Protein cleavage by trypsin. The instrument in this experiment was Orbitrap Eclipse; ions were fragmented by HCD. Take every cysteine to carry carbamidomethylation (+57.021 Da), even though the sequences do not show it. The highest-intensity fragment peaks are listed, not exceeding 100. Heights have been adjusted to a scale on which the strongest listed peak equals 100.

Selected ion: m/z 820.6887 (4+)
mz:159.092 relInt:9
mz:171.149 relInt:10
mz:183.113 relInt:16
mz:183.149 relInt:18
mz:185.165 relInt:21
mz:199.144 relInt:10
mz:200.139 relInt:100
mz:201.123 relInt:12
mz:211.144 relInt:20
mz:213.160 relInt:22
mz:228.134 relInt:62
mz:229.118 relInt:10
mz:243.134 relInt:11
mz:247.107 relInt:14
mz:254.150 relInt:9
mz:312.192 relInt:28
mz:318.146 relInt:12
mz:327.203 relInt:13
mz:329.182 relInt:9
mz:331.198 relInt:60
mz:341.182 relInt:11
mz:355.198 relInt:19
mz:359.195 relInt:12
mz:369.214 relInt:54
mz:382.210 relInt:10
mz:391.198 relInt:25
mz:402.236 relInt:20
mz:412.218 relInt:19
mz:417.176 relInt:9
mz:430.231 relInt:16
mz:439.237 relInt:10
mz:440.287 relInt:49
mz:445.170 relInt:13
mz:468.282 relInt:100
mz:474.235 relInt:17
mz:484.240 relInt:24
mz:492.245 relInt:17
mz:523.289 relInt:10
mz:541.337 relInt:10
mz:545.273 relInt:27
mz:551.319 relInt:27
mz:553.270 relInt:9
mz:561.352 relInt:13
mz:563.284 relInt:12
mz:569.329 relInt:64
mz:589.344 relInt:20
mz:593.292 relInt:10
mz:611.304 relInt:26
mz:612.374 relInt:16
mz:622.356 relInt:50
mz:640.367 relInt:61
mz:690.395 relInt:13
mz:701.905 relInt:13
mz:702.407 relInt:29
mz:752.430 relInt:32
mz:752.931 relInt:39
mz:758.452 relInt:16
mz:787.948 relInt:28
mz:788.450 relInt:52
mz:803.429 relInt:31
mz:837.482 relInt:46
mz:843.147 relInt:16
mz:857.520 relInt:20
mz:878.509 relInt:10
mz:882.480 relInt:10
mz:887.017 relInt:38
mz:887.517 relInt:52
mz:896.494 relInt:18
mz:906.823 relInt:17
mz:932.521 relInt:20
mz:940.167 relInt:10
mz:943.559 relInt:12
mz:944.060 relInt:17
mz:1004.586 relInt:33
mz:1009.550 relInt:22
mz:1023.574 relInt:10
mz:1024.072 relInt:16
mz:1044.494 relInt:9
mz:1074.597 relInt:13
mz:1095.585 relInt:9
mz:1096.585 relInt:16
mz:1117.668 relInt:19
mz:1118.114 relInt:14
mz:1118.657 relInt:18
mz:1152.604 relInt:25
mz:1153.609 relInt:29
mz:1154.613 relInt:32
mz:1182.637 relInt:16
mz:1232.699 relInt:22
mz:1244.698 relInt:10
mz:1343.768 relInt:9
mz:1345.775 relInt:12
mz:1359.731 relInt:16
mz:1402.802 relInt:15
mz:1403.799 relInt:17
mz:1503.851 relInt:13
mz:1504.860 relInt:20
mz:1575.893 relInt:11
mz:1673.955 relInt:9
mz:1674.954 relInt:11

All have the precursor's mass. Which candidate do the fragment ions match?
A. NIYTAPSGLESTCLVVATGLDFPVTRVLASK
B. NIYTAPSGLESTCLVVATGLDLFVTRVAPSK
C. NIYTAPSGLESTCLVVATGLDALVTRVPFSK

It is B, NIYTAPSGLESTCLVVATGLDLFVTRVAPSK.

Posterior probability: 0.99
Annotated peaks:
ion	m/z
y3	331.20
y4	402.24
y7	758.45
y8	857.52
y9	1004.59
y10	1117.67
y11	1232.70
y12	1345.78
y13	1402.80
y13++	701.91
y14	1503.85
y14++	752.43
y15++	787.95
y16	1673.96
y16++	837.48
y17++	887.02
y18++	943.56
y19++	1023.57
b2	228.13
b3	391.20
b4	492.25
b5	563.28
y17-NH3++	878.51
b4-H2O	474.24
b5-H2O	545.27
a2	200.14
internal-VATG	329.18
internal-PSGL	355.20
internal-PSGLE	484.24
y14++ isotope	752.93
y15++ isotope	788.45
y17++ isotope	887.52
y18++ isotope	944.06
y19++ isotope	1024.07
y13 isotope	1403.80
y14 isotope	1504.86
y16 isotope	1674.95